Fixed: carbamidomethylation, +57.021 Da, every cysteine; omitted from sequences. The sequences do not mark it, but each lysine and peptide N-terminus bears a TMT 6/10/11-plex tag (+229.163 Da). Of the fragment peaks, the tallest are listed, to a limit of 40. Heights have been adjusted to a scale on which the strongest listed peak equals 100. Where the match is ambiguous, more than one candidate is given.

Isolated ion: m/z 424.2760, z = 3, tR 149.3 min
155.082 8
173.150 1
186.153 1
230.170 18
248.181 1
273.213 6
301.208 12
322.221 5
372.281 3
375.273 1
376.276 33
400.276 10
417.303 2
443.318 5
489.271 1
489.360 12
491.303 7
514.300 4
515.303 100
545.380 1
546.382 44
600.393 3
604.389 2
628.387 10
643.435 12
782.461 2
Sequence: AVDIPGLK (0.99)
Mods: only the fixed ones; Calculated mass: 1269.8062 Da; Bond coverage: 7 of 7; From protein: Tenascin (TNC, P24821); Residues: 1128-1135; Observed mass: 1269.806 Da; Order not fixed by the main ion series: none
Peaks accounted for: {"int(PG)": 155.082, "whole tag": 230.170, "a1": 273.213, "b1": 301.208, "y4^2": 322.221, "a2": 372.281, "y1": 376.276, "b2": 400.276, "y2": 489.360, "b3": 515.303, "y3": 546.382, "a4": 600.393, "b4": 628.387, "y4": 643.435, "b6": 782.461}

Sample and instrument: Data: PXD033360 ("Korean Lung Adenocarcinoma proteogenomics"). The sample originates from Homo sapiens. Conditions of this sample: material: lung tissue; clinical group: never-smoker lung adenocarcinoma without EGFR or ALK alteration; extract: tryptic peptides, high-pH reversed-phase fraction, global proteome; fraction: 11. Enzyme used for proteolysis: trypsin. For these measurements the instrument was Q Exactive and fragmentation was done by HCD.